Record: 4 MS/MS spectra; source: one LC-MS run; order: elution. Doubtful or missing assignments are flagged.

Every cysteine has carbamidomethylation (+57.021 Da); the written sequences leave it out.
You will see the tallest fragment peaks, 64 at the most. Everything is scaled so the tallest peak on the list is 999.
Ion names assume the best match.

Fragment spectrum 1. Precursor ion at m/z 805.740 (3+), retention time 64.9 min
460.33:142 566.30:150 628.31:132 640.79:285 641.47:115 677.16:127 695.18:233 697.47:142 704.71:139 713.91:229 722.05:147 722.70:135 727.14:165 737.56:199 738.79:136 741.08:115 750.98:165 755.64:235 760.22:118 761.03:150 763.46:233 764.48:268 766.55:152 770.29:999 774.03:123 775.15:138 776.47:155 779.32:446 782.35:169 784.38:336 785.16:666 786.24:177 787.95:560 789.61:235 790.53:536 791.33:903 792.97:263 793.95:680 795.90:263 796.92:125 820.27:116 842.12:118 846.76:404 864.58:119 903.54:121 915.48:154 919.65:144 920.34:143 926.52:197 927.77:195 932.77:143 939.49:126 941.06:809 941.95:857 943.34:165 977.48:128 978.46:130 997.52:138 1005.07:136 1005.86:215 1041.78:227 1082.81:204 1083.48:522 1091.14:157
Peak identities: no ion series assigned
Best match: no peptide assigned

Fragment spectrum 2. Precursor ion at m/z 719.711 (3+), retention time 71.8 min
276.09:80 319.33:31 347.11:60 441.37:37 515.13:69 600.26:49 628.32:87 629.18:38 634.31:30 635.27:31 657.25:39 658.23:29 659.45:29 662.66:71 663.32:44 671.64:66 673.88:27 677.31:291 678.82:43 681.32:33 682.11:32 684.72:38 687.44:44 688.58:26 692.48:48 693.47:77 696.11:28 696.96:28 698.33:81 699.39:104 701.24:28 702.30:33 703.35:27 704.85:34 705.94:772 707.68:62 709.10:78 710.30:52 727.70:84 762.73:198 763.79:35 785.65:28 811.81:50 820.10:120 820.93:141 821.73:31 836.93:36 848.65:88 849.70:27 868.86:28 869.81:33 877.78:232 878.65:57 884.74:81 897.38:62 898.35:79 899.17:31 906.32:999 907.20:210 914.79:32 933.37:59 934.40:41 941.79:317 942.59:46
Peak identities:
y14++ 762.73
y15++ +D 820.10
y16++ +D 877.78
y17++ +G 906.32
y18++ +A 941.79
y18+++ 628.32
b3+ +AGF 276.09
b4+ +A 347.11
b7+ +GDD 634.31
y19+++ or a8+ 677.31
Best match: AGFAGDDAPR[Deamidated]AVFPSIVGRPR, weak

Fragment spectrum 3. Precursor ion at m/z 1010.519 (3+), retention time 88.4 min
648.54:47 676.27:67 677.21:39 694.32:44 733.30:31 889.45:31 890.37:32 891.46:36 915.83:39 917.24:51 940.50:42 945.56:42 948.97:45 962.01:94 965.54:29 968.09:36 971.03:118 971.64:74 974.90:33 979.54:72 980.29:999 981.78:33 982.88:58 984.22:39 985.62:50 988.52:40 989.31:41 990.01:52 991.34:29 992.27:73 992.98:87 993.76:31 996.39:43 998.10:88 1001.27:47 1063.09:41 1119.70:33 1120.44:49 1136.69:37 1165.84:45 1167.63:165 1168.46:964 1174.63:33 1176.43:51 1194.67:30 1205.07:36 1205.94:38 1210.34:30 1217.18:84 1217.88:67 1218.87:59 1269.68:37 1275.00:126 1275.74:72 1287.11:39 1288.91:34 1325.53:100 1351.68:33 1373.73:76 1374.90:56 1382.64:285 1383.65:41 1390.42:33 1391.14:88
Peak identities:
y20++ 1167.63
y21++ +V 1217.18
y22++ +D 1275.00
y23++ +T 1325.53
y24++ +N 1382.64
b6+ 694.32
Best match: TYNTDVPLVLMNSFNTDEDTKKILQK as its M+2 isotope, very weak; TYNTDVPLVLMNSFNTDEDTKKILQ[Deamidated]K as its M+1 isotope, very weak; TYNTDVPLVLMN[Deamidated]SFNTDEDTKKILQK as its M+1 isotope, very weak; TYNTDVPLVLMNSFN[Deamidated]TDEDTKKILQK as its M+1 isotope, very weak

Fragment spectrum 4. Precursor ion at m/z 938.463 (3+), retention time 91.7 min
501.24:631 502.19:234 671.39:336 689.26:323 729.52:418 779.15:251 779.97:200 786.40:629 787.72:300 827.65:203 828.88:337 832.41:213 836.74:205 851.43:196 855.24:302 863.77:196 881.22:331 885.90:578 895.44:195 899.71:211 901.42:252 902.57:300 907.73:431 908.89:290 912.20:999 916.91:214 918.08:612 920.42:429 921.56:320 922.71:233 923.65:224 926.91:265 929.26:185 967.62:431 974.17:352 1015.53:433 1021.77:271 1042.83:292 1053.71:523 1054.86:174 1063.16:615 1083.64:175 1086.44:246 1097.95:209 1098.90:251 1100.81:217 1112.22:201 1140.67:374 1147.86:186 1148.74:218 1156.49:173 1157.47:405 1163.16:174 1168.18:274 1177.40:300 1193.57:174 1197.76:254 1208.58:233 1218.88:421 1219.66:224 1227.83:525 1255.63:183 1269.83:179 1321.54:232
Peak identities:
y4+ 501.24
y8+ 901.42
y9+ +N 1015.53
y10+ +A 1086.44
y11+ +A 1157.47
y21++ 1097.95
y22++ +T 1148.74
y23++ +G 1177.40
y24++ +T 1227.83
b7+ 689.26
b15++ 779.15
b16++ +V 828.88
b21++ 1042.83
b23++ +PM 1156.49
y6+ or b14++ 729.52
y7+ or b8+ 786.40
y4+ iso1 502.19
Best match: NMITGTAPLDGCILVVAANDGPMPQTR as its M+1 isotope, moderate

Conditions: Organism(s): Mus musculus. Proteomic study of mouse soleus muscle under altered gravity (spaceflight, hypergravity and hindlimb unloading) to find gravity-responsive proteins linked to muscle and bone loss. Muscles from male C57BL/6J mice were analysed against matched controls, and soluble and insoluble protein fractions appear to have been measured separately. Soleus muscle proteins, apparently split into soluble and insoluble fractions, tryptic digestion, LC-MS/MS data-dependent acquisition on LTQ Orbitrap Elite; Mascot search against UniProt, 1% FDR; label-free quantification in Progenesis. The peptides come from proteins digested with trypsin. Fragmentation: CID; instrument: LTQ Orbitrap Elite. Fragments were measured at unit resolution, so match them within 0.5 m/z.